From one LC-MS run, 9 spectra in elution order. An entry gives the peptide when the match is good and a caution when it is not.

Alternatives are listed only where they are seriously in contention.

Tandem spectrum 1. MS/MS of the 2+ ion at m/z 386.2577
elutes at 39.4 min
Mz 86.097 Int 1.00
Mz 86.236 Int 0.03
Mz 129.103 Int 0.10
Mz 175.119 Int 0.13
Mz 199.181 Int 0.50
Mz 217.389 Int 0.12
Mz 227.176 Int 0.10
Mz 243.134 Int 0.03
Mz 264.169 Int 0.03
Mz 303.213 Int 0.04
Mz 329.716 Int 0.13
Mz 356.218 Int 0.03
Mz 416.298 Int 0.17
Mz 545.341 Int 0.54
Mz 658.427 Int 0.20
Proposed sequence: LIQKAAK (90%)
Modified residues: none; Monoisotopic mass: 770.5014 Da
Peaks accounted for: imm(L/I) = 86.097 | y1-H2O = 129.103 | a2 = 199.181 | b2 = 227.176 | y6(2+) = 329.716 | y5 = 545.341 | y6 = 658.427

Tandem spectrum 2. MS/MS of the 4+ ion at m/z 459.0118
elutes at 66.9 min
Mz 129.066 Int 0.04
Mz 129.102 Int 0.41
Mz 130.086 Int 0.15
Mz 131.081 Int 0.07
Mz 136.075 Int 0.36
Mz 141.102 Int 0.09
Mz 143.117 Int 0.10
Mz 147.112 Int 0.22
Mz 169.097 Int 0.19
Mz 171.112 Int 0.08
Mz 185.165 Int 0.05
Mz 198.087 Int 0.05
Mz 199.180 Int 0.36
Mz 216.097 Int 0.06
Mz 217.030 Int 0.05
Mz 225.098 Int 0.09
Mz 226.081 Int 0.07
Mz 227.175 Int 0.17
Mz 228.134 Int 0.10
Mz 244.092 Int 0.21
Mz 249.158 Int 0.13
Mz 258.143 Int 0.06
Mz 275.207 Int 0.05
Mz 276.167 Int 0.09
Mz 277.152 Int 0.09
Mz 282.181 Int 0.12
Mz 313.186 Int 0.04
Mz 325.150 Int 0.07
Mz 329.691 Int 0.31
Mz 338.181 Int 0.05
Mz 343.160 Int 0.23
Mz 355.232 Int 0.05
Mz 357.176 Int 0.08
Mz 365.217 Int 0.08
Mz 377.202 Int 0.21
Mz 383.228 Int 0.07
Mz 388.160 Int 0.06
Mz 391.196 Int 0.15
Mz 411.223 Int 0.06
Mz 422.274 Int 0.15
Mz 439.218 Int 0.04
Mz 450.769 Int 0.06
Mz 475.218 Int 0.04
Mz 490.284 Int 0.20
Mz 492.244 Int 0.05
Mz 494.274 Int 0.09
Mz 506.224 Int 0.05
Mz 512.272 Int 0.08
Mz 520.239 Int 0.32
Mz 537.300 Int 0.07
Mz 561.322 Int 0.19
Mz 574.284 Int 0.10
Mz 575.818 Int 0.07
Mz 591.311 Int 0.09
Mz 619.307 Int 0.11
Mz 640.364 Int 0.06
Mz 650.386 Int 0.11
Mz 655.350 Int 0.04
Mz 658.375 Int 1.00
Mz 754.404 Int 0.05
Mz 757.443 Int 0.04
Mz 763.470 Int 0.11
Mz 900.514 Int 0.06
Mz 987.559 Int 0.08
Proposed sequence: LIVAGASAYSHIIDFKK (99%)
Modified residues: none; Monoisotopic mass: 1832.0196 Da
Peaks accounted for: y1-H2O = 129.102 | y1-NH3 = 130.086 | imm(Y) = 136.075 | y1 = 147.112 | int. GAS-H2O = 198.087 | a2 = 199.180 | int. GAS = 216.097 | b2 = 227.175 | int. VAG = 228.134 | y2 = 275.207 | int. SHI = 338.181 | int. YSH = 388.160 | y3 = 422.274 | y7(2+) = 450.769 | y4 = 537.300 | y9(2+) = 575.818 | y5 = 650.386 | y14(2+) = 754.404 | y6 = 763.470 | y8 = 987.559
Probable co-eluting peptide: YLNEVVPALTEK, 3+, precursor 459.25. Ions: b2 = 277.152 | y3 = 377.202 | b3 = 391.196 | y4 = 490.284 | b4 = 520.239 | y5 = 561.322 | b5 = 619.307 | y6 = 658.375 | y7 = 757.443

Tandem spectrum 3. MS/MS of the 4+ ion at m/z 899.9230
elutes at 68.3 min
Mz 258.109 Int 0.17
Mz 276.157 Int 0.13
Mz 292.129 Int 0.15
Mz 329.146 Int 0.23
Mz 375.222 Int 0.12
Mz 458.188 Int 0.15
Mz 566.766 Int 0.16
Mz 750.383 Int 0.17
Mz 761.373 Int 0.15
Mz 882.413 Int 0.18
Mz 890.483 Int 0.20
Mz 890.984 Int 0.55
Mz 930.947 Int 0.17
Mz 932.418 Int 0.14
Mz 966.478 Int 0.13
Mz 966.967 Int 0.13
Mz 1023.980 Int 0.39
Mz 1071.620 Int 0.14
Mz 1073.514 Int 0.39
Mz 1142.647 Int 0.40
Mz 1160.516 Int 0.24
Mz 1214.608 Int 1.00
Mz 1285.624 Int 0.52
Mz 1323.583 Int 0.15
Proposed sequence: AEQEAEKNPYYQVDASDSSAKAPDIQEAWVEK (90%)
Modified residues: none; Monoisotopic mass: 3595.6591 Da
Peaks accounted for: int. EQ = 258.109 | y2 = 276.157 | int. YQ = 292.129 | b3 = 329.146 | y3 = 375.222 | b4 = 458.188 | y6 = 761.373 | y17(2+) = 930.947 | y18(2+) = 966.478 | y19(2+) = 1023.980 | y20(2+) = 1073.514 | b10 = 1160.516 | y10 = 1214.608 | y11 = 1285.624 | b11 = 1323.583

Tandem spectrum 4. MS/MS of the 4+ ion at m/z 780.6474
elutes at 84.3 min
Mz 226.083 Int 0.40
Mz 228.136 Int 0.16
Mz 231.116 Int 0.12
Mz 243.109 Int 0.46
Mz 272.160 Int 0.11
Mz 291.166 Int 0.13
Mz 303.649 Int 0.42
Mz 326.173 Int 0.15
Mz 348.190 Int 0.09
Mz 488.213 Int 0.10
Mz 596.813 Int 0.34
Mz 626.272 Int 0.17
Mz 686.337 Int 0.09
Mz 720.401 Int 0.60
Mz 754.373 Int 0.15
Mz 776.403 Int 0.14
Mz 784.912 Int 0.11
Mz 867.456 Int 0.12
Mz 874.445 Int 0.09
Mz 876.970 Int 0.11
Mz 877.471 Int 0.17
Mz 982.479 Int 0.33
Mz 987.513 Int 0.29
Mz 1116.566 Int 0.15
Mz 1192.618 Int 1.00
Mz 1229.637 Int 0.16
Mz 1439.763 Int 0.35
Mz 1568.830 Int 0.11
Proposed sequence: NQTTGLLQTYNHTLENVPIDIKYDSNK (90%)
Modified residues: none; Monoisotopic mass: 3118.5571 Da
Peaks accounted for: b2-NH3 = 226.083 | b2 = 243.109 | int. TGL = 272.160 | int. PID = 326.173 | y3 = 348.190 | y10(2+) = 596.813 | y5 = 626.272 | b12(2+) = 686.337 | y6 = 754.373 | y7 = 867.456 | y8 = 982.479 | y10 = 1192.618

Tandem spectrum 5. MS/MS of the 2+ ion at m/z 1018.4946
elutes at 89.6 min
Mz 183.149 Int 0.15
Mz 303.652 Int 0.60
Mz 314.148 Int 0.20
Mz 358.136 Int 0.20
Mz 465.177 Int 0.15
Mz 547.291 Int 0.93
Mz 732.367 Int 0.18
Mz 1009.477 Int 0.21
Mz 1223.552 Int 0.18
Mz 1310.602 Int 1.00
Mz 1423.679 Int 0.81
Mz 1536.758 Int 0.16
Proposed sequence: AANGADILSDVYNANPTAMK (90%)
Modified residues: none; Monoisotopic mass: 2034.9681 Da
Peaks accounted for: b4 = 314.148 | int. NGAD = 358.136 | y5 = 547.291 | y7 = 732.367 | y9 = 1009.477 | y11 = 1223.552 | y12 = 1310.602 | y13 = 1423.679 | y14 = 1536.758

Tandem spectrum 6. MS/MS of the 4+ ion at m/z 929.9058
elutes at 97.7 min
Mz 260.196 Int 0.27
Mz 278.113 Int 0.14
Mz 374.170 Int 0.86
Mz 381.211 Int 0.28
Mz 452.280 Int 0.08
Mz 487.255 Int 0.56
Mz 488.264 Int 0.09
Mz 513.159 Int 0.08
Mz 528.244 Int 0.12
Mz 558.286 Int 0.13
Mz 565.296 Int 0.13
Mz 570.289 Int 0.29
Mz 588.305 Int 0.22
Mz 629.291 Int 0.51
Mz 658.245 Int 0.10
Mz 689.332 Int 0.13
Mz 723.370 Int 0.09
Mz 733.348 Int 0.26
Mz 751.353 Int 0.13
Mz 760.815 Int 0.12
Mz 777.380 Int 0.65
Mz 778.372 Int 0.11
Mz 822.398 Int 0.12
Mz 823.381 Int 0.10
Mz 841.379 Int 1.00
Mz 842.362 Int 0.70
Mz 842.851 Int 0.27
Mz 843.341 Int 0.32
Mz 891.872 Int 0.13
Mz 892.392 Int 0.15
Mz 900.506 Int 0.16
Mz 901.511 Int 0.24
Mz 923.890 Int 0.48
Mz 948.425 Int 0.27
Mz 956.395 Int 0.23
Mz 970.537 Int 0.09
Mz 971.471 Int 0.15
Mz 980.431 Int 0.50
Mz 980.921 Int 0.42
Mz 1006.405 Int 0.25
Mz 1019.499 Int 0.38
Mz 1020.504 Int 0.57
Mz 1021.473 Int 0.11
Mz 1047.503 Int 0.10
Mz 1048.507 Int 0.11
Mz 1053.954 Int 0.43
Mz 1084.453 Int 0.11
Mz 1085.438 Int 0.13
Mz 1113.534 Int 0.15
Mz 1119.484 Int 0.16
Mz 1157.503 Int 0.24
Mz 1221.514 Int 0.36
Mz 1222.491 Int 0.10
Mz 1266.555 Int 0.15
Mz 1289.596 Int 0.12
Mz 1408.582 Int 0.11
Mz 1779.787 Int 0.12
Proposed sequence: AMPFELTYADDNNQFLYYNNAHQDPDTM[Oxidation]YAK (90%)
Modified residues: oxidation on M28; Monoisotopic mass: 3715.5872 Da
Peaks accounted for: int. PFE = 374.170 | y3 = 381.211 | int. PFEL = 487.255 | y4 = 528.244 | y5-CH4SO = 565.296 | y5 = 629.291 | b6 = 689.332 | y13(2+) = 760.815 | y7-H2O = 823.381 | y7 = 841.379 | y14(2+) = 842.362 | y15(2+) = 923.890 | y16-CH4SO(2+) = 948.425 | y8 = 956.395 | y16(2+) = 980.431 | y17(2+) = 1053.954 | y9 = 1084.453 | y10 = 1221.514

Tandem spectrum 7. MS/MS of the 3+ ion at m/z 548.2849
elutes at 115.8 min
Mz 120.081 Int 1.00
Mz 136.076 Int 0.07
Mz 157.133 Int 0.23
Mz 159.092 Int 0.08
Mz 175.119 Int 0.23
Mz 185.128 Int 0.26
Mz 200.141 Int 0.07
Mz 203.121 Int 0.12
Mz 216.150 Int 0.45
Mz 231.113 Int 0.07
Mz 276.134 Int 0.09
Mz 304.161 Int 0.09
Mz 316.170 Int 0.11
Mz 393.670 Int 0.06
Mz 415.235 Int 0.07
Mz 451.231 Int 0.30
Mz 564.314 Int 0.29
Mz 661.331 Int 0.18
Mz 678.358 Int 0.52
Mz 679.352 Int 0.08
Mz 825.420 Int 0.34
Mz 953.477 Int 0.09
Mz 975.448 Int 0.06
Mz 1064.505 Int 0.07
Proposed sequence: LAMVFQQFNLFER (99%)
Modified residues: none; Monoisotopic mass: 1641.8337 Da
Peaks accounted for: imm(F) = 120.081 | a2 = 157.133 | y1 = 175.119 | b2 = 185.128 | int. FQ = 276.134 | y2 = 304.161 | b3 = 316.170 | b4 = 415.235 | y3 = 451.231 | y4 = 564.314 | y5-NH3 = 661.331 | y5 = 678.358 | y6 = 825.420 | y7 = 953.477 | y8-NH3 = 1064.505

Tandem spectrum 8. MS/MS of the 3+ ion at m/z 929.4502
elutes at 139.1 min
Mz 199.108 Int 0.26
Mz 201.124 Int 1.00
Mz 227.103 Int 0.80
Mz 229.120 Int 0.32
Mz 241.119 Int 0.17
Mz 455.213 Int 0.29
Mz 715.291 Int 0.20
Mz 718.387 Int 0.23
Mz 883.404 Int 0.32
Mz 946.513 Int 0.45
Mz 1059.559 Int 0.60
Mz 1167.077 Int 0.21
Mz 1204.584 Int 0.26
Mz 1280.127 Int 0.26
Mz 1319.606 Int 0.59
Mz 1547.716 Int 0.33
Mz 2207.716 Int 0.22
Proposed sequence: EVPELDDELAKDIDEEVETLDELK (90%)
Modified residues: none; Monoisotopic mass: 2785.3281 Da
Peaks accounted for: a2 = 201.124 | int. PE = 227.103 | b2 = 229.120 | b4 = 455.213 | y6 = 718.387 | y8 = 946.513 | y10 = 1204.584 | y11 = 1319.606 | y13 = 1547.716

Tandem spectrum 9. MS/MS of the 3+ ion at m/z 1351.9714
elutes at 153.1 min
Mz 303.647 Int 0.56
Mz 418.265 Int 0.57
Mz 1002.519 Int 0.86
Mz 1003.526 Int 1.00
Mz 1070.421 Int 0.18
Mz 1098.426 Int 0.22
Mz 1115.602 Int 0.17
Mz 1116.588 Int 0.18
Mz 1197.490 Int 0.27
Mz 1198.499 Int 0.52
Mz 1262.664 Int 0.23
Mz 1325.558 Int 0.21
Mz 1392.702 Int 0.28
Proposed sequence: TGYGQEEADFVQQTDLTDYITSTVEFLGENGQVTAVK (60%)
Peaks accounted for: y4 = 418.265 | y10 = 1002.519 | y10 13C = 1003.526 | b10 = 1098.426 | y11 = 1115.602 | b11 = 1197.490 | y12 = 1262.664 | b12 = 1325.558

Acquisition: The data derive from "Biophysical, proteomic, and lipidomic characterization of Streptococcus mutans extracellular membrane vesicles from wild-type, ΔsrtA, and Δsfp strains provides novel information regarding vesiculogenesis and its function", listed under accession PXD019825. Sample: Streptococcus mutans serotype C. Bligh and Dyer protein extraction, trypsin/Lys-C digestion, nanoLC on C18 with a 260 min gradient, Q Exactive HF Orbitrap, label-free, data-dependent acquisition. Experimental condition: material: cytoplasmic membrane; medium: Terleckyj defined medium; genotype: srtA deletion. enzyme=trypsin. Spectra were acquired on Q Exactive HF.